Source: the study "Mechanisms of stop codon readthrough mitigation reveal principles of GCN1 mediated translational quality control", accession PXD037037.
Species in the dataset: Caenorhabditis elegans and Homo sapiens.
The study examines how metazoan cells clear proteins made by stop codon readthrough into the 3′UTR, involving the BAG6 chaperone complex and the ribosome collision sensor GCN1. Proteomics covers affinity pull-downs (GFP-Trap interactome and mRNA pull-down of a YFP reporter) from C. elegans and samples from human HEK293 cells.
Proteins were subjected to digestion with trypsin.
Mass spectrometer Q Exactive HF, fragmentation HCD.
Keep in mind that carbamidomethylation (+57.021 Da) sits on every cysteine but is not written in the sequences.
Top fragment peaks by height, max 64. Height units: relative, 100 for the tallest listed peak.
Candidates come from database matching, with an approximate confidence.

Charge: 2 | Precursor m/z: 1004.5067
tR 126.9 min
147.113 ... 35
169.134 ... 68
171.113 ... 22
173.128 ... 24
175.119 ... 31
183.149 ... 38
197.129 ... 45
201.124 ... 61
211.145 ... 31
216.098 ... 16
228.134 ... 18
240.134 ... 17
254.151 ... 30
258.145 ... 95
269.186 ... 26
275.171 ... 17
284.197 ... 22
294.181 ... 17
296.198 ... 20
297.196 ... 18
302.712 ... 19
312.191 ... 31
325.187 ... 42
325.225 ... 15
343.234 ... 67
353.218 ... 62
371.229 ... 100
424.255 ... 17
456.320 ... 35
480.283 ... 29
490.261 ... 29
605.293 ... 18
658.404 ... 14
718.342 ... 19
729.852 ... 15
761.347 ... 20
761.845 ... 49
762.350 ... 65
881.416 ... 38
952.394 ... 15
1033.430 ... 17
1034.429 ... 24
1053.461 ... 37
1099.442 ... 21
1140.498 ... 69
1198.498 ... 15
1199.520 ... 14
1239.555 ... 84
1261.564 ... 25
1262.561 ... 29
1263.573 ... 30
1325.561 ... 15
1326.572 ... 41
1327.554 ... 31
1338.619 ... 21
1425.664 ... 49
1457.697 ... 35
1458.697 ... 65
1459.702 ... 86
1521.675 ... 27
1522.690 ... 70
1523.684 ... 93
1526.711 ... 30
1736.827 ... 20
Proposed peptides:
1. SALPLTSVVSGDYAAGSGAER - 0.98
Modified residues: none | Monoisotopic mass: 2006.9909 Da | Mass error: +4.0 ppm | Cleavages seen: 10 of 20 | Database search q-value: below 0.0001 | Measured neutral mass: 2006.999 Da
Marked peaks:
147.113 ... 35 [unknown]
169.134 ... 68 [unknown]
171.113 ... 22 [unknown]
173.128 ... 24 [unknown]
175.119 ... 31 [y1]
183.149 ... 38 [unknown]
197.129 ... 45 [unknown]
201.124 ... 61 [unknown]
211.145 ... 31 [unknown]
216.098 ... 16 [unknown]
228.134 ... 18 [unknown]
240.134 ... 17 [unknown]
254.151 ... 30 [b3-H2O]
258.145 ... 95 [unknown]
269.186 ... 26 [unknown]
275.171 ... 17 [unknown]
284.197 ... 22 [unknown]
294.181 ... 17 [unknown]
296.198 ... 20 [unknown]
297.196 ... 18 [unknown]
302.712 ... 19 [unknown]
312.191 ... 31 [unknown]
325.187 ... 42 [unknown]
325.225 ... 15 [unknown]
343.234 ... 67 [unknown]
353.218 ... 62 [unknown]
371.229 ... 100 [unknown]
424.255 ... 17 [unknown]
456.320 ... 35 [unknown]
480.283 ... 29 [unknown]
490.261 ... 29 [unknown]
605.293 ... 18 [unknown]
658.404 ... 14 [unknown]
718.342 ... 19 [y8]
729.852 ... 15 [unknown]
761.347 ... 20 [unknown]
761.845 ... 49 [unknown]
762.350 ... 65 [unknown]
881.416 ... 38 [y9]
952.394 ... 15 [unknown]
1033.430 ... 17 [unknown]
1034.429 ... 24 [unknown]
1053.461 ... 37 [y11]
1099.442 ... 21 [unknown]
1140.498 ... 69 [y12]
1198.498 ... 15 [unknown]
1199.520 ... 14 [unknown]
1239.555 ... 84 [y13]
1261.564 ... 25 [unknown]
1262.561 ... 29 [unknown]
1263.573 ... 30 [unknown]
1325.561 ... 15 [unknown]
1326.572 ... 41 [unknown]
1327.554 ... 31 [unknown]
1338.619 ... 21 [y14]
1425.664 ... 49 [y15]
1457.697 ... 35 [unknown]
1458.697 ... 65 [unknown]
1459.702 ... 86 [unknown]
1521.675 ... 27 [unknown]
1522.690 ... 70 [unknown]
1523.684 ... 93 [unknown]
1526.711 ... 30 [y16]
1736.827 ... 20 [y18]